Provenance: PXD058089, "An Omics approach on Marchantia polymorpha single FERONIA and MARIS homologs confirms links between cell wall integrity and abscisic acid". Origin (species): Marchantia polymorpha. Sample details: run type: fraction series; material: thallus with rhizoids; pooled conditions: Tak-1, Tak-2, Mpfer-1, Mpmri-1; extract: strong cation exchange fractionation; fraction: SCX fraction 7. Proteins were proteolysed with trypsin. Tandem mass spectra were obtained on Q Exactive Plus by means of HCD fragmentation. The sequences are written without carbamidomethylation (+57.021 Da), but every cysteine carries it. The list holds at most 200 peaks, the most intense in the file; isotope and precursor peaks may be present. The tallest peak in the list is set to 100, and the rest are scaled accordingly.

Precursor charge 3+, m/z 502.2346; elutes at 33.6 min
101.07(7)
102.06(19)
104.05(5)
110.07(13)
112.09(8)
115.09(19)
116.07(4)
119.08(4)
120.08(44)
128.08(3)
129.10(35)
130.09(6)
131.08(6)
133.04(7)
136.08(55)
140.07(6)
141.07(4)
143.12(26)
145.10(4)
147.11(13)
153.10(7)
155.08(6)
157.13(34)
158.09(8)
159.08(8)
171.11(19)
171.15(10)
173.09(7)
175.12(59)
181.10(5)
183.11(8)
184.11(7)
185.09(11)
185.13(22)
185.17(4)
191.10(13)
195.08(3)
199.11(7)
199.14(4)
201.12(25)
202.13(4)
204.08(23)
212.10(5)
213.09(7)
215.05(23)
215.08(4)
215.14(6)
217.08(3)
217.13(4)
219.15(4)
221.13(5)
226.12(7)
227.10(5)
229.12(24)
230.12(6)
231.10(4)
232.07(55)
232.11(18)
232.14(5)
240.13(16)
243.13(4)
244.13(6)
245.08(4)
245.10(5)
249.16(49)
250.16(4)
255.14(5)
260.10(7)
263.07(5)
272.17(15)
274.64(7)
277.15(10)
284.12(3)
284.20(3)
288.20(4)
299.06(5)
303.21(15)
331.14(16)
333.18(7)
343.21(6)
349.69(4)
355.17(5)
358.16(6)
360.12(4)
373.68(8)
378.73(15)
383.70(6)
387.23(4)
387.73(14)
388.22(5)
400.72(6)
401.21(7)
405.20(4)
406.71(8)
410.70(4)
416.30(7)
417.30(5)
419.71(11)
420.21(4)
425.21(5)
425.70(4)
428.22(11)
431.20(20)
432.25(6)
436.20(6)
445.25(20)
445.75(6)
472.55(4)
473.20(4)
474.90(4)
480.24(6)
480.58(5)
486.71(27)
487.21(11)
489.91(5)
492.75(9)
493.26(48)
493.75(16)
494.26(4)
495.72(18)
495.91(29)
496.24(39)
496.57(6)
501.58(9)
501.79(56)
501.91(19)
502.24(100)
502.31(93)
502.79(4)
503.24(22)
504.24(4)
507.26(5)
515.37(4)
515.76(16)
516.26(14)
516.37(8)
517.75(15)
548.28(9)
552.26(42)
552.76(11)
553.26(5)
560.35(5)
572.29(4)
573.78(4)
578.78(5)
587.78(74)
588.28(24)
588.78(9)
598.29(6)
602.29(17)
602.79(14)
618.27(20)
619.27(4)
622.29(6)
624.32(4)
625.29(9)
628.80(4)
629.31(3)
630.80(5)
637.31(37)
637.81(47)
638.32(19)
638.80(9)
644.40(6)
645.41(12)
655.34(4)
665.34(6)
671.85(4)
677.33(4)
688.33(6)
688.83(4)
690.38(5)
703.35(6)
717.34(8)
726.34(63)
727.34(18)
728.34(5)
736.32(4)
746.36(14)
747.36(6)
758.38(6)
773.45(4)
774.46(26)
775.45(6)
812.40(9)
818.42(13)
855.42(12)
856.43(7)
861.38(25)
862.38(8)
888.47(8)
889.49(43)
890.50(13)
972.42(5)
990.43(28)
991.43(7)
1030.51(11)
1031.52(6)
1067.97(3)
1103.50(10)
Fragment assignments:
102.06 immonium E
112.09 immonium R-NH3
133.04 immonium C(cam)
158.09 y1-NH3
175.12 y1
204.08 a2
232.07 b2
255.14 y2-NH3
272.17 y2
284.20 internal VAL
331.14 b3
343.21 y3
373.68 y6^2
431.20 y7^2
486.71 y8-H2O^2
487.21 y8-H2O^2+i
495.72 y8^2
552.26 y9^2
552.76 y9^2+i
553.26 y9^2+2i
578.78 y10-H2O^2
587.78 y10^2
588.28 y10^2+i
588.78 y10^2+2i
618.27 y5
619.27 y5+i
628.80 y11-NH3^2
637.31 y11^2
637.81 y11^2+i
638.32 y11^2+2i
717.34 y12^2
746.36 y6
747.36 y6+i
861.38 y7
862.38 y7+i
972.42 y8-H2O
990.43 y8
991.43 y8+i
1103.50 y9
Peptide matches: {"ACVALEDKDCAPR": 0.99}
Modified residues: only the fixed ones | Formula: C60H101N19O22S2 | Theoretical neutral mass: 1503.6810 Da | Precursor error: +0.6 ppm | Intensity explained: 28% | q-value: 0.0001 | Measured neutral mass: 1503.682 Da | Residues the ladder does not order: D9-C10
Probably co-isolated: IDEEVLKR [z=2] - b2 229.12, y2 303.21, b3 358.16, y3 416.30, y4 515.37, y5 644.40, y6 773.45, y7 888.47